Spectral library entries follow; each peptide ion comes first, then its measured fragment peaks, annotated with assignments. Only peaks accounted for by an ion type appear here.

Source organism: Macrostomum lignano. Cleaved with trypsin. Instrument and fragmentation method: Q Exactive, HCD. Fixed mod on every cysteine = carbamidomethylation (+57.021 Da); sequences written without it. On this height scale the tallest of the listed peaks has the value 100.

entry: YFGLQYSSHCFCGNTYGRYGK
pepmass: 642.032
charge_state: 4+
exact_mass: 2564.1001
                 mass    Relative intensity            annotation
              101.071                    14                 Imm-Q
              110.072                     5                 Imm-H
              120.081                    40                 Imm-F
              129.102                     5               y1-H2O+
              130.086                     2               y1-NH3+
              133.043                     4            Imm-C(cam)
              136.076                   100                 Imm-Y
              143.118                    24        internal-GL-CO
              147.113                     2                   y1+
              171.113                     8           internal-GL
              204.134                     2                   y2+
              205.097                     3           internal-FG
              225.098                     2           internal-SH
              242.150                     3           internal-LQ
              264.134                     3        internal-QY-CO
              283.144                    41                   a2+
              292.129                     2           internal-QY
              298.097                     1           internal-HC
              299.171                     5          internal-GLQ
              311.139                     7                   b2+
              318.181                     1          internal-FGL
              367.198                     2                   y3+
              368.161                     6                   b3+
              422.719                     1                  y7++
              580.320                     8                   y5+
              743.384                     7                   y6+
              810.346                     2                 y13++
              844.429                     4                   y7+
              853.860                     1                 y14++
              854.360                     2             y14++ M+1
              888.864                     1             y15-NH3++
              897.377                     3                 y15++
              958.470                     1                   y8+
              969.896                     2             y16-H2O++
              978.911                     5                 y16++
             1015.493                     3                   y9+
             1034.432                     3             y17-NH3++
             1175.529                     2                  y10+
             1322.591                     2                  y11+
             1482.617                     2                  y12+
$$$$
Reliability: secure, 99%

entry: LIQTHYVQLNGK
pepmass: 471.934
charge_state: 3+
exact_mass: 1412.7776
                 mass    Relative intensity            annotation
              101.072                    11                 Imm-Q
              110.072                   100                 Imm-H
              129.103                    26               y1-H2O+
              130.087                    16               y1-NH3+
              136.076                    27                 Imm-Y
              147.113                    16                   y1+
              199.181                    61                   a2+
              204.135                    20                   y2+
              227.176                     8                   b2+
              301.151                     8               y3-NH3+
              318.176                    12                   y3+
              479.760                    10                  y8++
              542.293                     7               y5-NH3+
              559.320                    10                   y5+
              576.313                     9               b5-NH3+
              585.308                    13             y10-H2O++
              585.801                    15             y10-NH3++
              650.852                     6                 y11++
              658.389                    14                   y6+
              804.419                     8               y7-NH3+
              821.454                    18                   y7+
              958.513                     7                   y8+
$$$$
Reliability: secure, 99%

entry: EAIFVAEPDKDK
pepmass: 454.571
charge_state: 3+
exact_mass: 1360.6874
                 mass    Relative intensity            annotation
              102.055                    11                   a1+
              120.081                   100                 Imm-F
              129.103                    15               y1-H2O+
              130.086                     6               y1-NH3+
              143.118                    11        internal-VA-CO
              147.113                    11                   y1+
              171.113                    11           internal-VA
              173.092                    17                   a2+
              183.077                     7               b2-H2O+
              201.087                    14                   b2+
              213.087                     4           internal-PD
              219.149                    35        internal-FV-CO
              233.165                     8        internal-IF-CO
              244.130                     4               y2-H2O+
              247.144                    11           internal-FV
              261.160                     5           internal-IF
              262.140                     5                   y2+
              296.161                     4               b3-H2O+
              301.661                     7                  y5++
              341.181                    10          internal-PDK
              357.177                     6              y6-H2O++
              390.235                     8                   y3+
              456.207                     7         internal-PDKD
              584.305                     4               y5-H2O+
              602.315                    42                   y5+
              713.346                     4               y6-H2O+
              731.357                     5                   y6+
              802.395                    26                   y7+
              901.466                     6                   y8+
$$$$
Reliability: secure, 99%